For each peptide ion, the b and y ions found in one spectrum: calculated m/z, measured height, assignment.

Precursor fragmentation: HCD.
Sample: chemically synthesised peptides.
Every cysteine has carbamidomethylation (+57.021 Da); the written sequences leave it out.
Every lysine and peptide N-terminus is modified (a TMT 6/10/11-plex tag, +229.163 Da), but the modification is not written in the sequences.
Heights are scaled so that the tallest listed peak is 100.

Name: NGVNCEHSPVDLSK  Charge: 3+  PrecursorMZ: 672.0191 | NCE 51
pic 401.235 / 100.00 b2, pic 614.346 / 81.98 b4, pic 500.303 / 79.00 b3, pic 344.213 / 42.99 b1, pic 463.308 / 33.01 y2, pic 376.276 / 26.00 y1
pic 774.377 / 23.00 b5, pic 576.392 / 22.00 y3, pic 691.419 / 15.00 y4, pic 903.419 / 15.00 b6, pic 790.487 / 4.00 y5, pic 887.540 / 4.00 y6
pic 520.743 / 2.00 b7²⁺

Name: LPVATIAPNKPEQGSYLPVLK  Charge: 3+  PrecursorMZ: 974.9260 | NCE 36
pic 343.254 / 100.00 b1, pic 685.481 / 75.00 y4, pic 1014.598 / 58.01 y14²⁺, pic 1290.762 / 50.00 y20²⁺, pic 376.276 / 30.00 y1, pic 895.581 / 28.00 b7
pic 1050.117 / 26.00 y15²⁺, pic 1459.836 / 26.00 y11, pic 732.471 / 22.00 b10²⁺, pic 489.360 / 21.00 y2, pic 711.460 / 16.00 b5, pic 824.544 / 16.00 b6
pic 1119.649 / 16.00 b17²⁺, pic 1105.682 / 14.00 y8, pic 1106.677 / 14.00 b9, pic 610.413 / 13.00 b4, pic 798.565 / 12.00 y5, pic 539.375 / 11.00 b3
pic 1063.107 / 11.00 b16²⁺, pic 1157.183 / 11.00 y17²⁺, pic 1192.701 / 11.00 y18²⁺, pic 909.548 / 10.00 b13²⁺, pic 845.519 / 8.00 b12²⁺, pic 909.050 / 8.00 y12²⁺
pic 1233.740 / 8.00 y9, pic 961.628 / 6.00 y6, pic 981.575 / 6.00 b15²⁺, pic 1048.660 / 6.00 y7, pic 1217.709 / 6.00 b19²⁺, pic 440.307 / 5.00 b2
pic 938.059 / 3.00 b14²⁺, pic 1362.783 / 3.00 y10, pic 588.428 / 2.00 y3, pic 966.072 / 2.00 y13²⁺, pic 1242.235 / 2.00 y19²⁺, pic 1274.251 / 2.00 b20²⁺
pic 1463.935 / 2.00 b10, pic 730.422 / 1.00 y11²⁺

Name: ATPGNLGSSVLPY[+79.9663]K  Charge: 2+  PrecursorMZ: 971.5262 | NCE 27
pic 716.358 / 100.00 y3, pic 402.255 / 64.99 b2, pic 1226.694 / 52.00 b11, pic 829.442 / 36.01 y4, pic 1113.610 / 21.00 b10, pic 1540.797 / 18.99 y12
pic 301.207 / 18.01 b1, pic 770.902 / 15.00 y12²⁺, pic 783.456 / 14.00 b6, pic 376.276 / 13.00 y1, pic 670.372 / 11.00 b5, pic 1159.596 / 11.00 y8
pic 821.426 / 10.00 y13²⁺, pic 928.511 / 7.00 y5, pic 1015.543 / 7.00 y6, pic 1014.542 / 6.00 b9, pic 840.478 / 5.00 b7, pic 1102.575 / 4.00 y7
pic 1272.680 / 4.00 y9, pic 1443.745 / 4.00 y11, pic 556.329 / 3.00 b4, pic 1641.845 / 3.00 y13, pic 619.305 / 2.00 y2, pic 499.308 / 1.00 b3

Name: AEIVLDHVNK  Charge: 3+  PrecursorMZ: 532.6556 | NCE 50
pic 430.250 / 100.00 b2, pic 543.334 / 60.99 b3, pic 490.319 / 40.99 y2, pic 642.402 / 30.00 b4, pic 376.276 / 22.00 y1, pic 301.207 / 20.00 b1
pic 589.387 / 16.00 y3, pic 870.513 / 16.00 b6, pic 755.486 / 5.00 b5, pic 504.290 / 2.00 b7²⁺, pic 726.446 / 2.00 y4, pic 363.727 / 1.00 y4²⁺

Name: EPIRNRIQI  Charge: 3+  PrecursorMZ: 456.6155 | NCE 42
pic 359.213 / 100.00 b1, pic 456.266 / 34.01 b2, pic 505.317 / 18.99 y8²⁺, pic 132.102 / 12.00 y1, pic 363.229 / 12.00 b4²⁺, pic 420.250 / 11.00 b5²⁺
pic 569.350 / 10.00 b3, pic 554.843 / 8.00 b7²⁺, pic 643.389 / 7.00 y5, pic 498.301 / 6.00 b6²⁺, pic 260.160 / 3.00 y2, pic 529.346 / 3.00 y4
pic 400.248 / 2.00 y6²⁺, pic 839.494 / 2.00 b5

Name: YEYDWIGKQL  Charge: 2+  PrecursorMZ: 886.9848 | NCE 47
pic 800.366 / 100.00 b4, pic 522.276 / 52.98 b2, pic 393.234 / 40.99 b1, pic 674.440 / 18.01 y4, pic 685.339 / 11.00 b3, pic 986.446 / 10.00 b5
pic 617.418 / 6.00 y3, pic 787.524 / 5.00 y5, pic 973.603 / 3.00 y6, pic 132.102 / 2.00 y1, pic 1099.530 / 2.00 b6, pic 1156.551 / 2.00 b7
pic 260.160 / 1.00 y2

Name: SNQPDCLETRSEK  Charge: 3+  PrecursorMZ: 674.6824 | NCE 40
pic 559.304 / 100.00 b3, pic 626.332 / 83.98 y8²⁺, pic 425.253 / 81.98 y5²⁺, pic 771.383 / 74.02 b5, pic 592.350 / 62.01 y3, pic 376.276 / 52.98 y1
pic 431.245 / 45.00 b2, pic 732.372 / 45.00 y10²⁺, pic 931.414 / 32.01 b6, pic 505.318 / 28.00 y2, pic 317.202 / 26.00 b1, pic 1173.541 / 20.00 b8
pic 853.422 / 15.00 y12²⁺, pic 1044.498 / 15.00 b7, pic 1463.736 / 14.00 y10, pic 374.729 / 10.00 y4²⁺, pic 796.401 / 8.00 y11²⁺, pic 978.542 / 8.00 y6

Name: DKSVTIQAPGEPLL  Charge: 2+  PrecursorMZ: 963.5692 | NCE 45
pic 615.877 / 100.00 b7²⁺, pic 989.603 / 83.98 b5, pic 789.487 / 79.98 b3, pic 342.239 / 75.98 y3, pic 245.186 / 70.02 y2, pic 888.555 / 62.01 b4
pic 1230.746 / 50.00 b7, pic 345.197 / 43.99 b1, pic 1102.687 / 39.99 b6, pic 702.455 / 37.99 b2, pic 651.395 / 18.01 b8²⁺, pic 1301.783 / 10.00 b8
pic 625.356 / 6.00 y6, pic 132.102 / 4.00 y1

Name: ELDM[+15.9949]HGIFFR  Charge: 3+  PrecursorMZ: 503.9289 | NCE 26
pic 587.324 / 100.00 b3, pic 639.361 / 79.98 y5, pic 462.231 / 66.99 y7²⁺, pic 464.723 / 27.00 b6²⁺, pic 388.714 / 26.00 y6²⁺, pic 734.359 / 25.00 b4
pic 469.256 / 23.00 y3, pic 436.213 / 21.00 b5²⁺, pic 582.340 / 18.99 y4, pic 776.420 / 10.00 y6, pic 521.265 / 9.00 b7²⁺, pic 175.119 / 7.00 y1
pic 594.800 / 5.00 b8²⁺, pic 472.297 / 4.00 b2, pic 322.187 / 3.00 y2, pic 359.213 / 3.00 b1, pic 668.334 / 1.00 b9²⁺

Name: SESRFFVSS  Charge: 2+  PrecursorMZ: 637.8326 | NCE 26
pic 585.311 / 100.00 b8²⁺, pic 541.795 / 62.74 b7²⁺, pic 446.245 / 45.75 b2, pic 829.420 / 44.68 y7, pic 193.082 / 23.40 y2, pic 345.193 / 23.40 b4²⁺
pic 492.261 / 20.21 b6²⁺, pic 418.727 / 11.70 b5²⁺, pic 958.463 / 9.58 y8, pic 317.202 / 6.38 b1, pic 1082.583 / 6.38 b7, pic 689.378 / 5.32 b4
pic 292.150 / 4.25 y3, pic 742.388 / 4.25 y6, pic 983.515 / 4.25 b6, pic 106.050 / 1.06 y1

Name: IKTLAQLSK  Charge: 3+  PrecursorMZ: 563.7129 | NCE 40
pic 463.308 / 100.00 y2, pic 557.373 / 87.01 b6²⁺, pic 457.826 / 77.98 b4²⁺, pic 401.284 / 68.99 b3²⁺, pic 576.392 / 62.99 y3, pic 493.344 / 60.99 b5²⁺
pic 775.488 / 58.01 y5, pic 376.276 / 43.99 y1, pic 704.450 / 37.01 y4, pic 673.942 / 28.00 y8²⁺, pic 343.254 / 26.00 b1, pic 350.760 / 26.00 b2²⁺
pic 989.619 / 20.00 y7, pic 985.681 / 18.01 b5, pic 613.915 / 17.00 b7²⁺, pic 888.572 / 17.00 y6, pic 1113.740 / 17.00 b6, pic 801.560 / 15.00 b3
pic 914.644 / 15.00 b4, pic 700.512 / 11.00 b2, pic 657.431 / 8.00 b8²⁺, pic 1226.824 / 5.00 b7, pic 1313.856 / 2.00 b8, pic 1346.877 / 1.00 y8

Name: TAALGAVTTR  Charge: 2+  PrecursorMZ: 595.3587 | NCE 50
pic 175.119 / 100.00 y1, pic 473.292 / 68.99 b3, pic 643.398 / 66.02 b5, pic 402.255 / 41.99 b2, pic 331.218 / 36.01 b1, pic 714.435 / 32.01 b6
pic 586.376 / 25.00 b4, pic 276.167 / 10.00 y2, pic 604.341 / 9.00 y6, pic 377.214 / 6.00 y3, pic 359.216 / 5.00 y7²⁺, pic 717.425 / 4.00 y7
pic 476.283 / 3.00 y4, pic 547.320 / 3.00 y5, pic 788.462 / 3.00 y8, pic 859.500 / 3.00 y9, pic 430.253 / 2.00 y9²⁺